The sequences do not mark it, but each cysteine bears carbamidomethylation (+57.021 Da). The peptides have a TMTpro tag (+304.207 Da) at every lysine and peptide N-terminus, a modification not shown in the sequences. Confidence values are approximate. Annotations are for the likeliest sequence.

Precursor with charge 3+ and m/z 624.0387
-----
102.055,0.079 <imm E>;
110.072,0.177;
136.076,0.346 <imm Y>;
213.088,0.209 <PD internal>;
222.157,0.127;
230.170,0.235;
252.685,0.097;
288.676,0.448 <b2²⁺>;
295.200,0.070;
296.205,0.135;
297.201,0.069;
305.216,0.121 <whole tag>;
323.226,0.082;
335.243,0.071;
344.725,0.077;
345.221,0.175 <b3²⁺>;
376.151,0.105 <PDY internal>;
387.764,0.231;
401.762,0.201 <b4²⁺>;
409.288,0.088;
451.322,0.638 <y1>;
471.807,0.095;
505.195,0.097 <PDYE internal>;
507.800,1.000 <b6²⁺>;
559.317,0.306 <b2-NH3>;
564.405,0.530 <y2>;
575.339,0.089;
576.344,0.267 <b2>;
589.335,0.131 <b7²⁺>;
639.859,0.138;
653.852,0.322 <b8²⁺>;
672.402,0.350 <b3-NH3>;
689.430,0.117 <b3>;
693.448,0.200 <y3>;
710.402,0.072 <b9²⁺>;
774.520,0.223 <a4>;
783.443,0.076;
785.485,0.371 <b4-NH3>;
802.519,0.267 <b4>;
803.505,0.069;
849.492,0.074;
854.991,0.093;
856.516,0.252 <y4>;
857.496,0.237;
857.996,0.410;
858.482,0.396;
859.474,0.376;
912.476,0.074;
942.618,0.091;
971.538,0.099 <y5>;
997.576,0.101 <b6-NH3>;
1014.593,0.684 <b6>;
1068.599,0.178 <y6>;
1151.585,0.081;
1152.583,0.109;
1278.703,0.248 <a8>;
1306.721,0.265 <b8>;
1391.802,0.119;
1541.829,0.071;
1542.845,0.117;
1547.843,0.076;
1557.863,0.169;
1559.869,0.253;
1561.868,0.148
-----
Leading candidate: RDILPDYELK
ID confidence: 99%
Mods: only the fixed ones | Chemical formula: C73[13C]14H142N16[15N]4O24 | Calculated monoisotopic mass: 1869.0857 Da | Precursor mass error: +4.6 ppm | Matched intensity: 64% | Backbone bonds with an ion: 8 of 9 | Source protein: Gamma-aminobutyric acid type B receptor subunit 1 (Gabbr1, Q9WV18) | Protein's organism: Mus musculus | Order not fixed by the main ion series: R1-D2

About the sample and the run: Sample source (organism): Mus musculus. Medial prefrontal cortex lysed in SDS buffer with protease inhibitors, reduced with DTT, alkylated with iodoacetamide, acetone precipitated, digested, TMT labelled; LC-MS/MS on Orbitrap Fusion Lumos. Sample details: material: medial prefrontal cortex. Cleavage enzyme: trypsin. Instrument for these spectra: Orbitrap Fusion Lumos.